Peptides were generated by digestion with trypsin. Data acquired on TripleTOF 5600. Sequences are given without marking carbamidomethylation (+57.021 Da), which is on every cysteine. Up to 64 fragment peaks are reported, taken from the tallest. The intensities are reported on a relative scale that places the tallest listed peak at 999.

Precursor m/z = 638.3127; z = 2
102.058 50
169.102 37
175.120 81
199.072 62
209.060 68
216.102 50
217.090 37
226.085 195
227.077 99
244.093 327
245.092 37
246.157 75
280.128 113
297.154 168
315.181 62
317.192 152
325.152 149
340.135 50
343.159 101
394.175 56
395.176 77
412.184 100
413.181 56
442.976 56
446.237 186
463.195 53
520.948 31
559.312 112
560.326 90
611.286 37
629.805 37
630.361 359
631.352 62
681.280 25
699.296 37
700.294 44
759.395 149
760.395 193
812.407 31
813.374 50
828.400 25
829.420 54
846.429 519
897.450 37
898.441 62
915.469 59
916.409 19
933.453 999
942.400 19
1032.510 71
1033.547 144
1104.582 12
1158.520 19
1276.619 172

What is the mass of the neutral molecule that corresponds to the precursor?
1274.611 Da; that is (m/z − 1.00728) times 2.

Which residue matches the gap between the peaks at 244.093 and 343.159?
Gap 99.066: valine (V), residue mass 99.068.

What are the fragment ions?
  175.12 y1
  216.10 a2
  226.09 b2-18
  244.09 b2
  246.16 y2
  317.19 y3
  325.15 b3-18
  343.16 b3
  412.18 b4-18
  446.24 y4
  559.31 y5
  629.81 precursor-17^2+
  630.36 y6
  699.30 b7-18
  759.40 y7
  813.37 b8-17
  829.42 y8-17
  846.43 y8
  915.47 y9-18
  933.45 y9
  942.40 b9-17

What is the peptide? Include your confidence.
ENVSSEALEAAR (confident, 99%)